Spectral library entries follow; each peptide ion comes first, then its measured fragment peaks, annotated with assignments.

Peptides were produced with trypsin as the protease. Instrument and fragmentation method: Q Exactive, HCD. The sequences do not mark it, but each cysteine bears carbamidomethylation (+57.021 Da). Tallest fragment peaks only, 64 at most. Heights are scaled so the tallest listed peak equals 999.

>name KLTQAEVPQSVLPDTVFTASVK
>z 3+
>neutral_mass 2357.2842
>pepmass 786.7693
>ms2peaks
[1363.749,35] y13,[1294.734,101] b12,[1291.668,18],[1276.713,27] y12,[1181.650,118] b11,[1177.646,155] y11,[1164.639,22] b11-H2O isotope,[1163.636,21] b11-H2O,[1082.582,74] b10,[1064.562,999] y10
[1046.553,31] y10-H2O,[995.549,48] b9,[967.506,58] y9,[956.515,95],[927.567,26],[926.570,19],[900.444,17],[886.471,25],[883.508,22],[882.434,21]
[867.495,18] b8,[852.480,73] y8,[801.375,19],[794.932,23] y15++,[770.439,455] b7,[753.424,22],[752.431,37] b7-H2O,[751.433,35] y7,[742.445,20] a7,[732.358,15]
[730.381,72],[714.344,17],[671.371,53] b6,[652.366,88] y6,[642.343,17],[591.330,21] b11++,[589.327,77] y11++,[582.324,109] b11-H2O++,[577.332,15],[573.817,21]
[573.315,16],[568.329,29],[541.794,114] b10++,[532.787,430] y10++,[529.260,18],[525.304,34] b5-NH3,[523.780,51] y10-H2O++,[505.297,41] y5,[498.280,34] b9++,[434.248,17] b8++
[413.204,15] int(PDTV),[412.219,23] int(VPQS),[404.251,25] y4,[395.191,15],[394.208,54],[384.223,16],[333.214,17] y3,[314.131,27],[313.150,52] int(PQS),[295.139,193] int(PQS-H2O)
[226.118,111] int(PQ),[213.086,41] int(PD),[187.107,15] int(SV),[185.092,15] int(PD-CO)
Reliability: very strong, 99%

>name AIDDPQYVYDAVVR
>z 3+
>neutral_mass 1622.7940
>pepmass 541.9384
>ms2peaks
[1040.571,95],[984.515,220] y8,[969.511,281],[856.463,226],[855.251,346],[849.487,88],[840.365,124],[821.451,325] y7,[803.353,264] b7,[750.413,138]
[743.441,145],[740.224,136],[732.426,226],[727.410,185],[722.381,894] y6,[700.383,114],[677.300,94],[668.324,95],[654.419,116],[640.292,208] b6
[636.412,101],[630.354,124],[599.350,779],[559.319,431] y5,[502.296,95],[499.298,143],[470.236,235],[444.292,371] y4,[415.183,104] b4,[389.180,96] int(PQY)
[387.271,175],[373.256,91] y3,[359.205,88],[342.176,134],[329.184,93],[300.181,190],[294.181,110],[274.187,201] y2,[240.098,135],[235.144,97]
[235.107,188],[229.118,131],[228.134,258],[226.118,285],[215.139,91],[214.119,181],[213.159,228],[213.087,176],[207.112,166],[201.123,503]
[200.139,118],[197.128,148],[187.144,89],[185.165,456],[185.128,190] b2,[175.119,375] y1,[173.128,159],[157.133,506] a2,[147.113,121],[143.118,167]
[136.076,999] immonium Y,[129.102,355],[129.066,89],[120.081,517]
Reliability: very strong, 99%